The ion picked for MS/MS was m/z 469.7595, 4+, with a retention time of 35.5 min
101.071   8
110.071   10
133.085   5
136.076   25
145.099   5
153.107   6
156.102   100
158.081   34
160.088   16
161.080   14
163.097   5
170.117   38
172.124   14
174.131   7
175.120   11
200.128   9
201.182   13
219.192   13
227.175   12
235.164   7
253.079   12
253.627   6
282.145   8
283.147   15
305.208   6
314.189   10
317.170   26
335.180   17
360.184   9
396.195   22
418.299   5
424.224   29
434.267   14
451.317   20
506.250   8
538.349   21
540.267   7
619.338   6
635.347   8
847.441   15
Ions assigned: [(451.317, "y1 +K[iTRAQ8plex]"), (538.349, "y2 +S"), (506.250, "b4"), (253.627, "b4^2+"), (847.441, "b7 +LLD"), (424.224, "b7^2+"), (540.267, "b9-H2O^2+"), (101.071, "imm Q"), (110.071, "imm H"), (136.076, "imm Y")]
Candidate sequences:
  HRPDLLDYSQLSK[iTRAQ8plex] (85%)
Modifications: an iTRAQ 8-plex tag on K13; Error: -3.6 ppm; Matched intensity: 24%; Protein match: Putative alpha-actinin, sarcomeric isoform X2 (C7M84_004825, A0A423TJG5); Measured neutral mass: 1875.009 Da; Order not fixed by the main ion series: H1-D4, L5-D7, Y8-L11

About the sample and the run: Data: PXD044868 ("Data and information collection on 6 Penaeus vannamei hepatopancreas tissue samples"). Sample organism: Penaeus vannamei. The enzyme used for digestion was trypsin. Instrument for these spectra: Q Exactive HF.